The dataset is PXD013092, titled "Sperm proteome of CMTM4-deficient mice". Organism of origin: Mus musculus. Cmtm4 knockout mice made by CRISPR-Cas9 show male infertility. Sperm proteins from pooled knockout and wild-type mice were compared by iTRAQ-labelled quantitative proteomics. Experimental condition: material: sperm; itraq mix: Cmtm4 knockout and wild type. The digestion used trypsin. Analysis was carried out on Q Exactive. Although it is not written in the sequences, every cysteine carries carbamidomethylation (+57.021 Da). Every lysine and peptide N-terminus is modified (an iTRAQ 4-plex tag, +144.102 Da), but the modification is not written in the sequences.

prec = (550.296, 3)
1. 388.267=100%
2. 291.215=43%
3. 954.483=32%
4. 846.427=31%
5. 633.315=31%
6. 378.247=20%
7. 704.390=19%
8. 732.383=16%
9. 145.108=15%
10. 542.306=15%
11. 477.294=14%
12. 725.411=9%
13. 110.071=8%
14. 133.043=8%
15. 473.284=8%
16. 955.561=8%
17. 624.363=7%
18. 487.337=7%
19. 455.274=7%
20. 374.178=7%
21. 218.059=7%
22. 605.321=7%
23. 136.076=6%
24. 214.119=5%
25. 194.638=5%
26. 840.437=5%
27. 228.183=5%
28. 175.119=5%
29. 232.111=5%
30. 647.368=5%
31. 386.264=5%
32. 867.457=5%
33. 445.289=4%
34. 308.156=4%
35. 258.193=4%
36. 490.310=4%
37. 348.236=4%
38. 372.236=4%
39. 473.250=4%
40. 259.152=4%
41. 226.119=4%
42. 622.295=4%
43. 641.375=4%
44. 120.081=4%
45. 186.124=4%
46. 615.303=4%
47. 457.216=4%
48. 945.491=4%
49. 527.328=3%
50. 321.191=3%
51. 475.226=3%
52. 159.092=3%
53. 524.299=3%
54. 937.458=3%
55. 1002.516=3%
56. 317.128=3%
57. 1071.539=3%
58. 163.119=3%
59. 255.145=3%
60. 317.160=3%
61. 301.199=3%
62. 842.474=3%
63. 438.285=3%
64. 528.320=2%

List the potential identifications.
LGGTCVNVGCVPK [almost certain]

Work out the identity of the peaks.
imm. C(cam) = 133.043, cleaved tag = 145.108, y2-NH3++ = 186.124, y2++ = 194.638, VN internal = 214.119, GC internal = 218.059, b1+ = 258.193, y1+ = 291.215, VGC internal = 317.128, b3+ = 372.236, y2+ = 388.267, a4+ = 445.289, b4-H2O+ = 455.274, b4+ = 473.284, y3+ = 487.337, a5+ = 605.321, b5-H2O+ = 615.303, b5+ = 633.315, y4+ = 647.368, y5+ = 704.390, b6+ = 732.383, b7+ = 846.427, b8+ = 945.491, b9+ = 1002.516

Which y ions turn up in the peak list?
y1, y2, y3, y4 and y5.

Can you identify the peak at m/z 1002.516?
What appears at m/z 1002.516 is b9+, namely the first 9 residues (LGGTCVNVG), charge 1+.

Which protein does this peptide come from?
Glutathione reductase, mitochondrial (Gsr, P47791), residues 76 to 88.